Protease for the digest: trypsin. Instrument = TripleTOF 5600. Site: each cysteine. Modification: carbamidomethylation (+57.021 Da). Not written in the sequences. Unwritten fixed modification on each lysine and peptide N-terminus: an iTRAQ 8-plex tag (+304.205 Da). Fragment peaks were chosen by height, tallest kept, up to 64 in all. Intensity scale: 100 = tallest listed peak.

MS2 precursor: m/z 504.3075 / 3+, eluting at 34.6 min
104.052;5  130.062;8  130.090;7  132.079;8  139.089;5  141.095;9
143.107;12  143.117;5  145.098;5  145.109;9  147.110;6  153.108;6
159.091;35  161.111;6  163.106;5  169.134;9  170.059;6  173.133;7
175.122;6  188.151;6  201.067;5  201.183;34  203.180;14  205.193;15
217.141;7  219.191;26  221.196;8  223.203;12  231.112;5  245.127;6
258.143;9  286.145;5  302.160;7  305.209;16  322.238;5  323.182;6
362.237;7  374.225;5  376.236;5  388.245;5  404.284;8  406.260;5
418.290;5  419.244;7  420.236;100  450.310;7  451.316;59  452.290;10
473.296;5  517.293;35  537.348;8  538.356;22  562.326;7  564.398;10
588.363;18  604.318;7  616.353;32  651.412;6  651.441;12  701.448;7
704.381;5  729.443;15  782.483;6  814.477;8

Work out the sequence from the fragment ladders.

Precursor (3+) at m/z 504.3075: neutral mass 1509.901 Da.

The y ladder begins at 19.018 (water plus a proton) and is read from the C-terminus:
y1 451.316: +432.298 = K(+304.21)
y2 564.398: +113.082 = L/I
y3 651.441: +87.043 = S
y4 782.483: +131.042 = M
Delta (MH+ - last y): 728.42 = a gap of unknown composition

b series | from N-terminus | start H+ (1.007):
b1 420.236: +419.229 = D with the terminal +304.21
b2 517.293: +97.057 = P
b3 616.353: +99.060 = V
b4 729.443: +113.090 = L/I

For the matched peptide, DPVLMSLK, the calculated mass is 1509.905 Da. The mass differences alone cannot distinguish L from I.

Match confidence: firm
Peak labels: 104.05: imm. M | 305.21: tag ion | 420.24: b(1) | 451.32: y(1) | 517.29: b(2) | 537.35: y(7)-H2O++ | 564.40: y(2) | 588.36: a(3) | 616.35: b(3) | 651.44: y(3) | 701.45: a(4) | 729.44: b(4) | 782.48: y(4)